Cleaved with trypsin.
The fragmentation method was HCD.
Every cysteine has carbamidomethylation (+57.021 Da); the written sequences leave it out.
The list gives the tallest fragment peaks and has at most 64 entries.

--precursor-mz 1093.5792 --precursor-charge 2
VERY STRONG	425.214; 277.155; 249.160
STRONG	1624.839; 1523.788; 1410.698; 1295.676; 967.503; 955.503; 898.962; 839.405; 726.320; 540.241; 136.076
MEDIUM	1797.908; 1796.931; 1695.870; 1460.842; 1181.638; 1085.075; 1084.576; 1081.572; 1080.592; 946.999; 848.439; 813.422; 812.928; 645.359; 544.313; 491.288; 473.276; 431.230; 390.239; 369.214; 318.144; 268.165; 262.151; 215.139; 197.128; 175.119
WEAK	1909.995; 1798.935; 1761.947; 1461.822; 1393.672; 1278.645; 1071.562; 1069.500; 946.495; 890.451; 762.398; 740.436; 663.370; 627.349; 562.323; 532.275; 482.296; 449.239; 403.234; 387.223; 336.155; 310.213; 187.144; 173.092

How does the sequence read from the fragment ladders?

The precursor at m/z 1093.5792 with charge 2+ has a neutral mass of 2185.144 Da.

Series: y; read from: C-terminus; start: water plus a proton (19.018):
y1 175.119: +156.101 = R
y2 262.151: +87.032 = S
y3 425.214: +163.063 = Y
y4 540.241: +115.027 = D
y5 726.320: +186.079 = W
y6 839.405: +113.085 = L/I
y7 967.503: +128.098 = K
y8 1080.592: +113.089 = L/I
y9 1181.638: +101.046 = T
y10 1295.676: +114.038 = N
y11 1410.698: +115.022 = D
y12 1523.788: +113.090 = L/I
y13 1624.839: +101.051 = T
y14 1695.870: +71.031 = A
y15 1796.931: +101.061 = T
y16 1909.995: +113.064 = L/I
Gap between the last y ion and the whole peptide (MH+): 276.16 = a gap that fits L/I + Y (order open)

b-ion series, N-terminus onward, starting at 1.007 (a proton):
b2 277.155: +276.148 = a gap that fits L/I + Y (order open)
b3 390.239: +113.084 = L/I
b4 491.288: +101.049 = T
b5 562.323: +71.035 = A
b6 663.370: +101.047 = T
b(n) 1460.842: +797.472 = a stretch of undetermined residues
b(n) 1761.947: +301.105 = a gap that fits D + W (order open)
What is left from the last b ion to MH+ less water: 406.19 = a stretch of undetermined residues

Together the steps give <gap 276.148>LTATLDNTLKLWDYSR, with each open stretch written as its mass. Leu and Ile weigh the same, so both are written L.

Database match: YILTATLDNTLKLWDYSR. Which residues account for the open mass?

- YI: calculated 276.147, observed 276.148
Whole peptide: calculated 2185.142 Da, measured 2185.144.

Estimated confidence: very high
Peak identities:
249.160 → a2
277.155 → b2
425.214 → y3
839.405 → y6
726.320 → y5
1410.698 → y11
136.076 → Imm-Y
1295.676 → y10
1624.839 → y13
967.503 → y7
955.503 → y16^2
540.241 → y4
898.962 → y15^2
1523.788 → y12
1080.592 → y8
1085.075 → prec-NH3^2
1695.870 → y14
390.239 → b3
473.276 → b4-H2O
1181.638 → y9
544.313 → b5-H2O
1796.931 → y15
645.359 → b6-H2O
175.119 → y1
215.139 → int(LT)
848.439 → y14^2
491.288 → b4
812.928 → y13^2
946.999 → y16-NH3^2
1084.576 → prec-H2O^2
1460.842 → b13
262.151 → y2
197.128 → int(LT-H2O)
187.144 → int(LT-CO)
663.370 → b6
1761.947 → b15
1393.672 → y11-NH3
1909.995 → y16
890.451 → y15-NH3^2
562.323 → b5
762.398 → y12^2
946.495 → y16-H2O^2
1278.645 → y10-NH3
387.223 → int(LTAT)
173.092 → int(TA)